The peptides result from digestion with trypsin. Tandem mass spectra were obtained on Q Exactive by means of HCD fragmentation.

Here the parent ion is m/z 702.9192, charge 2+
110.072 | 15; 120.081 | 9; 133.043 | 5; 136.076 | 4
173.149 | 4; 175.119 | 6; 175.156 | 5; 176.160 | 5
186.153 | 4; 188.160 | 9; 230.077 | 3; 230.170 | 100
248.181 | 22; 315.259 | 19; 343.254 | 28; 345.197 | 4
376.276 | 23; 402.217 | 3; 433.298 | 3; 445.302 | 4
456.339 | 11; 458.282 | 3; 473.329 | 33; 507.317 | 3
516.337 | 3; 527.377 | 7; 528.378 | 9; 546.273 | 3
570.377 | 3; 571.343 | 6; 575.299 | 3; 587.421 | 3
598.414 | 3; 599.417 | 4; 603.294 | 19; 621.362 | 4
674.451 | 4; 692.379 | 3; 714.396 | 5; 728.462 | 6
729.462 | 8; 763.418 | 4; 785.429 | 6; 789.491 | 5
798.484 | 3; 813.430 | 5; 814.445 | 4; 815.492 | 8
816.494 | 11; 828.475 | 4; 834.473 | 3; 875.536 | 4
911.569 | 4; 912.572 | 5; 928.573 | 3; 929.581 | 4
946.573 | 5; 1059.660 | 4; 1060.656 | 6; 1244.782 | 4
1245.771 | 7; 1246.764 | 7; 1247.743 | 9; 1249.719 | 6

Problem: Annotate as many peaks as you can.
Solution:
  376.28 y1 +K(+229.16)
  507.32 y2 +M
  621.36 y3 +N
  343.25 b1 +(+229.16)-I
  456.34 b2 +L
  570.38 b3 +N
  315.26 a1
  230.17 cleaved tag

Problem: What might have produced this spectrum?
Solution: (+229.16)-ILNVDNMK(+229.16)
Estimated probability: 98%

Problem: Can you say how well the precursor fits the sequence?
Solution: A theoretical m/z of 702.9179 puts the error at +1.9 ppm.

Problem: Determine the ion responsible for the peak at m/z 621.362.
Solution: m/z 621.362: y3, the last 3 residues (NMK), charge 1+.